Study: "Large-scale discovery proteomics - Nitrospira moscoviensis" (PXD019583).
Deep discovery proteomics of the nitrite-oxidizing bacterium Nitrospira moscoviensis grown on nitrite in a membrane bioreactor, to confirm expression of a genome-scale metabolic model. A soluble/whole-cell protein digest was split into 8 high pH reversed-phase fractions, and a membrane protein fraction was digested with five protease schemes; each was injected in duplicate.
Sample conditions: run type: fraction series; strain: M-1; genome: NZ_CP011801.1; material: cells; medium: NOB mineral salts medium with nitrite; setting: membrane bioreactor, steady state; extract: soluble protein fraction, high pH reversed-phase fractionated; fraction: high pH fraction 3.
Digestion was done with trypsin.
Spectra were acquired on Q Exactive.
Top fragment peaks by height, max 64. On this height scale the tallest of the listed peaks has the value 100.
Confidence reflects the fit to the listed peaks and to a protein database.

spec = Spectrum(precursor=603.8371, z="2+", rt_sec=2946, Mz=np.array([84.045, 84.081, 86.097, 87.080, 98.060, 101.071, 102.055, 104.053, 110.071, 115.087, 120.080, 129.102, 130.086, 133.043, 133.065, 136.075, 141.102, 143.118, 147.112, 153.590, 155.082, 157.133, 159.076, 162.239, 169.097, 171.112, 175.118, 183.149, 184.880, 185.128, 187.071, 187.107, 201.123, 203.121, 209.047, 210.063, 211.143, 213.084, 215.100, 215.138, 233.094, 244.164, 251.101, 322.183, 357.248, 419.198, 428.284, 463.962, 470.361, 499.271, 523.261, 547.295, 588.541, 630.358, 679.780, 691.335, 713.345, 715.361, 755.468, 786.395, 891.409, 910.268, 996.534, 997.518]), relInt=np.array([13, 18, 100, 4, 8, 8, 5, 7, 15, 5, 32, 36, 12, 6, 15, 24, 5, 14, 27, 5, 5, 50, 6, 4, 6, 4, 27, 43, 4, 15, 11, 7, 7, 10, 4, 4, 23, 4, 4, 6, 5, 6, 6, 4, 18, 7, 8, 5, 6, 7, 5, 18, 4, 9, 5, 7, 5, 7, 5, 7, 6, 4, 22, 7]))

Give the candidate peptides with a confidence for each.
1. LPPLADGDAPLK, almost certain

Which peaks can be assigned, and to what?
  84.081 imm(K-NH3)
  86.097 imm(L/I)
  129.102 y1-H2O
  130.086 y1-NH3
  147.112 y1
  183.149 a2
  211.143 b2
  357.248 y3
  428.284 y4
  547.295 y11^2
  715.361 y7
  786.395 y8
  996.534 y10

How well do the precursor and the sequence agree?
Theory gives m/z 603.8401; the error is then -4.9 ppm.